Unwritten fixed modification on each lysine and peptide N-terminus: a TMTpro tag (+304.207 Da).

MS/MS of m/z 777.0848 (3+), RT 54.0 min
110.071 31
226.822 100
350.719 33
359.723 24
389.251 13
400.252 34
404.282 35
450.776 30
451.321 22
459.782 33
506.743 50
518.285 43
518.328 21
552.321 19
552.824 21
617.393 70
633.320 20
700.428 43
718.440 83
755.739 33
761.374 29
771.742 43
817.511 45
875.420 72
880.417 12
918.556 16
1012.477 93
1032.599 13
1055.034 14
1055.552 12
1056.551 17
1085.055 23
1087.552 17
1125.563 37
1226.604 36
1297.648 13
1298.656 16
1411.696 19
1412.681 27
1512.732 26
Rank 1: VGGVTVTNATLHNQDEITR
Estimated probability: 99%
Error: -1.4 ppm | Explained intensity: 58% | Cleavages seen: 14 of 18 | Source protein: DNA ligase (ligA, Q6MRL9) | Residues: 368-386 | Taxon: Bdellovibrio bacteriovorus | Residues whose order the peaks leave open: D15-E16, I17-R19
Interpreted peaks: y8 at 1012.477; b5 at 718.440; y7 at 875.420; b4 at 617.393; y8^2 at 506.743; b6 at 817.511; b5-H2O at 700.428; y9 at 1125.563; y10 at 1226.604; b1 at 404.282; immonium H at 110.071; y6 at 761.374; y13 at 1512.732; b3 at 518.328; y5 at 633.320; y12 at 1411.696; y11 13C at 1298.656; b7 at 918.556; y3 at 389.251; y11 at 1297.648; b8 at 1032.599

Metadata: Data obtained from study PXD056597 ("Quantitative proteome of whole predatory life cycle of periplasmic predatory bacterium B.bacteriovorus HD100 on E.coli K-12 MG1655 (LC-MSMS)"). The sample comes from Bdellovibrio bacteriovorus HD100. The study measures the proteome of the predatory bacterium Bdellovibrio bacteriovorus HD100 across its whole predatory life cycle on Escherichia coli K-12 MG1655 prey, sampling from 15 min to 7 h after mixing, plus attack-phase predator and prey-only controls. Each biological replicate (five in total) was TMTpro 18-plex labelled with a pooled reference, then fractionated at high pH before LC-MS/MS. Experimental condition: strain: HD100 and K-12 MG1655; material: cell pellet; genotype: wild type; medium: Ca/HEPES buffer. The digestion used trypsin. The experiment used Orbitrap Fusion Lumos as its mass spectrometer.